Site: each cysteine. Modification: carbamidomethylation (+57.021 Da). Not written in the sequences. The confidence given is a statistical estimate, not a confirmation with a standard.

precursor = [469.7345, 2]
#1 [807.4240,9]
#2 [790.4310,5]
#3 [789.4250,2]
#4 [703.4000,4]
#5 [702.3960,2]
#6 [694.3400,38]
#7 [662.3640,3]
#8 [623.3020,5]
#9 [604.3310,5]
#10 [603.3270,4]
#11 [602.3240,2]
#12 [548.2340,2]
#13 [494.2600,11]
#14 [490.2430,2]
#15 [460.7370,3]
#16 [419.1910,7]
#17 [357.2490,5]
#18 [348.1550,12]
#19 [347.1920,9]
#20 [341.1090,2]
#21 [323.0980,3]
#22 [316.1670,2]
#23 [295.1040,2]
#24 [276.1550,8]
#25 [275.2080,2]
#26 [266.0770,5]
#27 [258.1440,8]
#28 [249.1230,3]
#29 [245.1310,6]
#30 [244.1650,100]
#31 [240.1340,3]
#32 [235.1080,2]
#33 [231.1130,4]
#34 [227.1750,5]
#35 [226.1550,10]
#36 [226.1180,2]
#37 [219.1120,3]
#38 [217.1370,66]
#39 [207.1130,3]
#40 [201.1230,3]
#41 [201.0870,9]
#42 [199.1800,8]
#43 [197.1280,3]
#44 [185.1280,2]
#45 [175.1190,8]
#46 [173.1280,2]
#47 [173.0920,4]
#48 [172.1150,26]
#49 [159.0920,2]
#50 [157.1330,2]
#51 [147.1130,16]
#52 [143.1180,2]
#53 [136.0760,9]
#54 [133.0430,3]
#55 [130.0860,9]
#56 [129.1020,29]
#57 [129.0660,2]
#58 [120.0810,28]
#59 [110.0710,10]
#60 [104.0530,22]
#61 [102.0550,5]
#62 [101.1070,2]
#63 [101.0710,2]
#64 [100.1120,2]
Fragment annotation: y1 (147.11), y2 (276.16), y3 (347.19), y4 (494.26), y5 (623.30), y6 (694.34), y7 (807.42), b2 (245.13), b3 (316.17), y1-H2O (129.10), y1-NH3 (130.09), y2-H2O (258.14), a2 (217.14), internal IA-CO (157.13), internal AE-CO (173.09), internal IA (185.13), internal AE (201.09), internal FA (219.11), internal AEF (348.16), internal AEFA (419.19), immonium K (101.11), immonium E (102.06), immonium M (104.05), immonium F (120.08)
Peptide matches:
* MIAEFAEK | high, 99%
Elemental formula: C42H67N9O13S
Theoretical neutral mass: 937.4579 Da
Precursor error: -3.7 ppm
Matched intensity: 54%
Bonds covered: 7 of 7
Precursor neutral mass: 937.454 Da

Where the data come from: The protease here was trypsin. Instrument used: Q Exactive HF-X.